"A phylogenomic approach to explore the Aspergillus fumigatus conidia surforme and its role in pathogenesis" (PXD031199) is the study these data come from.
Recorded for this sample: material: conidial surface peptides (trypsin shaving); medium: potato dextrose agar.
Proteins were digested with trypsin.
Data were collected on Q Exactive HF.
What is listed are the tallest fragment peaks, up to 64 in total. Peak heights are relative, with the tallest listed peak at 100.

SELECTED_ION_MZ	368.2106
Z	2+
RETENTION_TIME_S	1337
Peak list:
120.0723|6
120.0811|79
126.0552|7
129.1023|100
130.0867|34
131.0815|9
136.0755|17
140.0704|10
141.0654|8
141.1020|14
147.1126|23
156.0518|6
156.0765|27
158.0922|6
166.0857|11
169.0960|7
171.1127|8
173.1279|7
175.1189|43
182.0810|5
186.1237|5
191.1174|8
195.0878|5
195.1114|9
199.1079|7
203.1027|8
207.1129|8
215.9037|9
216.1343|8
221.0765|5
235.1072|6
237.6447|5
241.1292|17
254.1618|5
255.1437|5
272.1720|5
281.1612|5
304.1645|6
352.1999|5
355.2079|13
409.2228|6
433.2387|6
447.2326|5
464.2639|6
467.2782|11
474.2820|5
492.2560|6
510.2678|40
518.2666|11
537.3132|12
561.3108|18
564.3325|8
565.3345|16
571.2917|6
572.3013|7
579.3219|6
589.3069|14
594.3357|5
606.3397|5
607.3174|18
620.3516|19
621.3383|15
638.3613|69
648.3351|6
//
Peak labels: 147.1126: y1 +K, 607.3174: y6, 304.1645: y6 2+, 186.1237: b2 +KG, 447.2326: b4 +FN, 518.2666: b5 +A, 589.3069: b6 +A, 129.1023: y1-H2O, 130.0867: y1-NH3, 169.0960: b2-NH3, 571.2917: b6-H2O, 561.3108: a6, 120.0811: immonium F
Proposed peptide: KGFNAAK
How sure: 95%
Calculated monoisotopic mass: 734.4075 Da
Mass error: -1.2 ppm
Share of listed intensity explained: 36%
Backbone bonds with an ion: 5 of 6
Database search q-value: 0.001
Order not shown by the fragments: F3-N4